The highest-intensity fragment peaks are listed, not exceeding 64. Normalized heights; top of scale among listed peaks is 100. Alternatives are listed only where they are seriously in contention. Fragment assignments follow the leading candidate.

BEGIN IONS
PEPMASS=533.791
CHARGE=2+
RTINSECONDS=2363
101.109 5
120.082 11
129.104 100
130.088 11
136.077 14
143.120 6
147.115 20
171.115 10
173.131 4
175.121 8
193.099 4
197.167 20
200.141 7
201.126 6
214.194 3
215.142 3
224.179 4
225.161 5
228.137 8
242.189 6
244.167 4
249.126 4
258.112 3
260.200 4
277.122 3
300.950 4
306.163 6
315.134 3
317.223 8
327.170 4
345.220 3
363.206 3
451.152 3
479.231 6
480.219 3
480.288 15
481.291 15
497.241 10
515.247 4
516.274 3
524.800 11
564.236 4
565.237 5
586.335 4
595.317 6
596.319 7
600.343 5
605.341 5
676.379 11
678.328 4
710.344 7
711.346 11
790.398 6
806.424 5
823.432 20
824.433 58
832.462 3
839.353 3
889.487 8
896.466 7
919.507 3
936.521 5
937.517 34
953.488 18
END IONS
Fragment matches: 129.104 = y1-H2O, 147.115 = y1, 953.488 = y9, 136.077 = Imm-Y, 130.088 = y1-NH3, 676.379 = y6, 171.115 = b2, 228.137 = b3, 889.487 = y9-CH4SO, 896.466 = y8, 200.141 = a3, 143.120 = a2, 101.109 = Imm-K, 605.341 = y5, 244.167 = y2, 832.462 = y8-CH4SO, 345.220 = y3
First choice: IGGYALM(+15.99)TPK
Confidence: 0.99
Could also be: none found
Modified residues: oxidation on M7
Chemical formula: C48H79N11O14S
Matched intensity: 39%
Backbone bonds with an ion: 8 of 9
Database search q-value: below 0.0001
Observed mass: 1065.567 Da
Apparently also in the isolation window: KILDDYGLK, 2+, precursor 532.81. Ions: 242.189 = b2, 260.200 = y2, 317.223 = y3, 480.288 = y4, 595.317 = y5, 710.344 = y6, 823.432 = y7, 936.521 = y8

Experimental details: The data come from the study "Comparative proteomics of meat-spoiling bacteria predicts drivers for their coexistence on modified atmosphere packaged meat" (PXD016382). Sample conditions: material: bacterial cells; medium: meat simulation medium; time: exponential growth phase. The protease used was trypsin. Instrument: Q Exactive HF-X; fragmentation: HCD.